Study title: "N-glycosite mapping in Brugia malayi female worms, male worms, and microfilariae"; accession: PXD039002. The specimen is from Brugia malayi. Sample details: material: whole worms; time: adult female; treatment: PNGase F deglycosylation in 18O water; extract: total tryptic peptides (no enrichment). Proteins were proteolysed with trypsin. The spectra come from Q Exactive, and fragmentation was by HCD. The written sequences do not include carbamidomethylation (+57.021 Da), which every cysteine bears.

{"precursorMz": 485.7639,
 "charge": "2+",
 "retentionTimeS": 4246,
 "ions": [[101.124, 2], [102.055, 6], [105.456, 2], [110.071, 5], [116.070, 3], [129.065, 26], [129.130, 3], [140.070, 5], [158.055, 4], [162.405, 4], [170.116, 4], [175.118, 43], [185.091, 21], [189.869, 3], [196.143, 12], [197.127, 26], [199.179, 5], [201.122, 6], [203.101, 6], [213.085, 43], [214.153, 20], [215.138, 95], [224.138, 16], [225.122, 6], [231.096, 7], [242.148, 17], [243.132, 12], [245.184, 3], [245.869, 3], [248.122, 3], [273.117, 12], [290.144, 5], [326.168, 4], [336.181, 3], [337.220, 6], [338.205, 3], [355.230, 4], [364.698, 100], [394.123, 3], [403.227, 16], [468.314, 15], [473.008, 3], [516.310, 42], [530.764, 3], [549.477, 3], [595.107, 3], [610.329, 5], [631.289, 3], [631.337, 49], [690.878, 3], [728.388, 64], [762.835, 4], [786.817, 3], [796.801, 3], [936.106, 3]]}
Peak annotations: 102.06 a1 | 175.12 y1 | 185.09 internal-PD-CO | 213.09 internal-PD | 215.14 a2 | 225.12 b2-H2O | 243.13 b2 | 273.12 y2-NH3 | 290.14 y2 | 326.17 internal-IPD | 364.70 y6 2+ | 403.23 y3 | 516.31 y4 | 631.34 y5 | 728.39 y6
Rank 1: EIPDLLDR (very high, 99%)
PTMs: none
Monoisotopic mass: 969.5131 Da
Share of listed intensity explained: 67%
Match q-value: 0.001
Protein: BMA-TTLL-12 (Bma-ttll-12, A0A0K0J8I0)
Taxon: Brugia malayi
Neutral mass: 969.513 Da